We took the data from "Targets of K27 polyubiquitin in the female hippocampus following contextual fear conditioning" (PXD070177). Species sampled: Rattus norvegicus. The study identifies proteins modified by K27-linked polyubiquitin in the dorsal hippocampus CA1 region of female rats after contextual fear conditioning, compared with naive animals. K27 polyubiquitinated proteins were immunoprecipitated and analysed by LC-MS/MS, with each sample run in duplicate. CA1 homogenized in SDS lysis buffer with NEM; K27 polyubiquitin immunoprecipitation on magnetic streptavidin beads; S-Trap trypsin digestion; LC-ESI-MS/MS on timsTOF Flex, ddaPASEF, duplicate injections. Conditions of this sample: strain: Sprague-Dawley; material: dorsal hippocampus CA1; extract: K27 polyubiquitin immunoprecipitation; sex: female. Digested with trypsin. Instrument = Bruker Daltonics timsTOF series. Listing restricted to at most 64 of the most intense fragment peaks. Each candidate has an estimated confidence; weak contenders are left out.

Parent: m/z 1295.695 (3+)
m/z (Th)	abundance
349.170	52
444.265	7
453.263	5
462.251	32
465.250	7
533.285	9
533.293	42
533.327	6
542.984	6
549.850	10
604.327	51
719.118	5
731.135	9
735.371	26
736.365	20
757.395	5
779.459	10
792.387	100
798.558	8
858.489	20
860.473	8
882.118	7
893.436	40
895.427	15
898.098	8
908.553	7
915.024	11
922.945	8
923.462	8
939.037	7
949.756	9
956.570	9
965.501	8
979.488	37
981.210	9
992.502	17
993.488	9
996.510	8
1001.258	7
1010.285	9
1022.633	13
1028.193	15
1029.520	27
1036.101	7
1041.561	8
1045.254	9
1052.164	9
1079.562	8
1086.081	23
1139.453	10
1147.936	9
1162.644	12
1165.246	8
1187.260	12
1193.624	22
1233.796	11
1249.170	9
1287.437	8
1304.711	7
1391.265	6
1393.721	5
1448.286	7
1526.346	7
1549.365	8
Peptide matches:
1) YFSFPGELLMRMLQMLVLPLIISSLVTGMAALDSK, 0.90
Modifications: none
Molecular formula: C179H294N40O47S4
Monoisotopic mass: 3884.0728 Da
Cleavages seen: 12 of 34
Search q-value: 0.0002
Source protein: Excitatory amino acid transporter 1 (Slc1a3, P24942)
Position in protein: 80-114
Measured neutral mass: 3884.063 Da
Ions assigned:
ion	m/z
y3	349.170
y4	462.251
y5	533.293
y6	604.327
y7	735.371
y8	792.387
y17²⁺	858.489
y9	893.436
y18²⁺	915.024
b15²⁺	922.945
b16²⁺	979.488
y10	992.502